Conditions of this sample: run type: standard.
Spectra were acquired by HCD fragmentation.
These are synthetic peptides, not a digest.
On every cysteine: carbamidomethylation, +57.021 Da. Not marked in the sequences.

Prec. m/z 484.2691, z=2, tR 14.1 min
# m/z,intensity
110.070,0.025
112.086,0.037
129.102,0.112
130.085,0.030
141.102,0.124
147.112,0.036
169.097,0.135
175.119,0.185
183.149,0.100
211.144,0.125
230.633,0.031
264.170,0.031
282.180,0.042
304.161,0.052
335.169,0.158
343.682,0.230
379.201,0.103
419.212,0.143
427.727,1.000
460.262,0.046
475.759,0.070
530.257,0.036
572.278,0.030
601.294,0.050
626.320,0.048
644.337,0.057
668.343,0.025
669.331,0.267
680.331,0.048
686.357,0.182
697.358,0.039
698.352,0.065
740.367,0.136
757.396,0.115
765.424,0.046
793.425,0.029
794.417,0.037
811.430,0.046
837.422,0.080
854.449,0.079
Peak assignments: 175.12 [y1 +R]; 304.16 [y2 +E]; 460.26 [y3 +R]; 686.36 [y5 +PE]; 343.68 [y5^2]; 757.40 [y6 +A]; 379.20 [y6^2]; 854.45 [y7 +P]; 427.73 [y7^2]; 211.14 [b2 +LP]; 282.18 [b3 +A]; 793.43 [b7]; 572.28 [y4-17]; 668.34 [y5-18]; 669.33 [y5-17]; 335.17 [y5-17^2]; 740.37 [y6-17]; 837.42 [y7-17]; 419.21 [y7-17^2]; 264.17 [b3-18]; 183.15 [a2]; 765.42 [a7]; 475.76 [p-17^2]; 141.10 [int(PA-28)]; 169.10 [int(PA)]; 680.33 [int(PAPERE)]; 112.09 [immonium R-17]
Assignment: LPAPERER (very strong)
PTMs: none | Chemical formula: C41H70N14O13 | Precursor mass error: -1.1 ppm | Share of listed intensity explained: 86% | Observed mass: 966.524 Da | Order taken from the database: P4-E5